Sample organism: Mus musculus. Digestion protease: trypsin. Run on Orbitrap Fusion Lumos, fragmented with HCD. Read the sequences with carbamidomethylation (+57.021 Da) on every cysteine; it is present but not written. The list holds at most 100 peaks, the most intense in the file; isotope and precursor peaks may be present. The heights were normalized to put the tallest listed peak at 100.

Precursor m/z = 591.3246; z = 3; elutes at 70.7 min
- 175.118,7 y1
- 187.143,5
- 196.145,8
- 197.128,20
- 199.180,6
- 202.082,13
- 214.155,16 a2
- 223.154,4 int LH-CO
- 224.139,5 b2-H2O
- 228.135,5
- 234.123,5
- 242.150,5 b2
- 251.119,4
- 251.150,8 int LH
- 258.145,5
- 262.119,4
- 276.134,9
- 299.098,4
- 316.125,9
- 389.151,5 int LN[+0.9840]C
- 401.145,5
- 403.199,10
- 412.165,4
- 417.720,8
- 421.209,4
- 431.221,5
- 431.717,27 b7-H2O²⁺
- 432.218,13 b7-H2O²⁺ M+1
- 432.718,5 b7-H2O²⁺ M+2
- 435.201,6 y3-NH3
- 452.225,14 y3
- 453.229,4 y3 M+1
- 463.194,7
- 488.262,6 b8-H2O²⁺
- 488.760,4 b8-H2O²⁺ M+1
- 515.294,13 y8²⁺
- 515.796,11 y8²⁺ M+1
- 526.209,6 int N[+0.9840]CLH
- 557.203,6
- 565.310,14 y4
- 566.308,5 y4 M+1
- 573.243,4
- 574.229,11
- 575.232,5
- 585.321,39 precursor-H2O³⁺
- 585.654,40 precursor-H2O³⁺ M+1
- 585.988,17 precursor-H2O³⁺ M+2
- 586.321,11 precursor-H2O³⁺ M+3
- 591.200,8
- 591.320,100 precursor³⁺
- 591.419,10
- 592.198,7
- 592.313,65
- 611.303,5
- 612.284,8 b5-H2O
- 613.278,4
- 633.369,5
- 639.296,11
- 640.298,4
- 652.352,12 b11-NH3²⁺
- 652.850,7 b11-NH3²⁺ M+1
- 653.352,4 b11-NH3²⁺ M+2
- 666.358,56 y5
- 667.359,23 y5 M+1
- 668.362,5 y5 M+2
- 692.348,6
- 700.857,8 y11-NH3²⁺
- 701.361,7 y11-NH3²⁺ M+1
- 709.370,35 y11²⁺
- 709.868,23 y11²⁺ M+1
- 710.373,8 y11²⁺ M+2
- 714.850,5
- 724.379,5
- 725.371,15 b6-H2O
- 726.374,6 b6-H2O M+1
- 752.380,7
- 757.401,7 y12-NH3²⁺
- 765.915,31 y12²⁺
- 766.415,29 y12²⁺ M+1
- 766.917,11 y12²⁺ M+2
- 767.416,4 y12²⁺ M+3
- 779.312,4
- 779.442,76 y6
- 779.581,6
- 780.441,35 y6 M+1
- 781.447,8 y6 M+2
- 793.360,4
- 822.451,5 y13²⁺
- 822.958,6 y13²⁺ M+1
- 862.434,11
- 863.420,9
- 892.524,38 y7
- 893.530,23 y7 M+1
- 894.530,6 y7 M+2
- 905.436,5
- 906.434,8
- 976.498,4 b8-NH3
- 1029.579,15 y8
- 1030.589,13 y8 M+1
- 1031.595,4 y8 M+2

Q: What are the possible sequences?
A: QLLN[+0.9840]CLHIITLYNR
Posterior probability: 95%

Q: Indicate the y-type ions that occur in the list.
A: y1, y3, y4, y5, y6, y7, y8, y11, y12 and y13.